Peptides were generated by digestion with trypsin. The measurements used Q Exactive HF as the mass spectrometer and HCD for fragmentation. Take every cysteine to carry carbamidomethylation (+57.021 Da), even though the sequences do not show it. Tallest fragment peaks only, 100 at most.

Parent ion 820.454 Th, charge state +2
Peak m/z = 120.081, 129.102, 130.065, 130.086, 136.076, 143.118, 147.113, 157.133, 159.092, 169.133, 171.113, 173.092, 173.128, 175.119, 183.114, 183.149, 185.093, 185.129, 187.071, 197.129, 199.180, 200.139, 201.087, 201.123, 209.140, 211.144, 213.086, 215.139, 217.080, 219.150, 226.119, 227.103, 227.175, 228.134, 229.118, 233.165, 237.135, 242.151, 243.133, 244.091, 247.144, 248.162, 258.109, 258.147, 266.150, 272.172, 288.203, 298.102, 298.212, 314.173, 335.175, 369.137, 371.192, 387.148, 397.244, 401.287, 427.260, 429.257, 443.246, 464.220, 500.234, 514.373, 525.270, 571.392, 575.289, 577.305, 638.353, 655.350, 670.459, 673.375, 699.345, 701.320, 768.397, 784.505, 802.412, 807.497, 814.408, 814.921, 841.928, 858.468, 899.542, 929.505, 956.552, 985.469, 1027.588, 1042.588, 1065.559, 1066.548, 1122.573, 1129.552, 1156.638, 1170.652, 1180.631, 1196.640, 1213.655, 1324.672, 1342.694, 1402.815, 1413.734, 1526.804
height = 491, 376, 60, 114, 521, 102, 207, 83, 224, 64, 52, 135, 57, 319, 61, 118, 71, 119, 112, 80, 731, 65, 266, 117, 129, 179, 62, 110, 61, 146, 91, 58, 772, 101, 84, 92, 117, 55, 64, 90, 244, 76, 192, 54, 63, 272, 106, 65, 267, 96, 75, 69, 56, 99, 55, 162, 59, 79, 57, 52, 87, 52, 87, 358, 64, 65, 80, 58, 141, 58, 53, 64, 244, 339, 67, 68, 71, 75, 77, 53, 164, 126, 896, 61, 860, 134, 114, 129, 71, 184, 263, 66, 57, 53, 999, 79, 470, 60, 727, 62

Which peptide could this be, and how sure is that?
ILAEGEAGDNVGLLLR
Confidence: secure
Lower-ranked matches: none

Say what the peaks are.
143.118 int GL-CO | 157.133 int LA-CO | 171.113 int GL | 173.092 int AE-CO | 175.119 y1 | 185.129 int LA | 187.071 int EG | 199.180 a2 | 201.087 int AE | 227.175 b2 | 244.091 int AGD | 258.109 int AEG | 288.203 y2 | 298.212 b3 | 314.173 int LAE | 371.192 int LAEG | 387.148 int AEGE | 401.287 y3 | 427.260 b4 | 514.373 y4 | 571.392 y5 | 670.459 y6 | 784.505 y7 | 956.552 y9 | 1027.588 y10 | 1156.638 y11 | 1213.655 y12 | 1342.694 y13 | 1413.734 y14

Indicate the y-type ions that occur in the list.
y1, y2, y3, y4, y5, y6, y7, y9, y10, y11, y12, y13 and y14.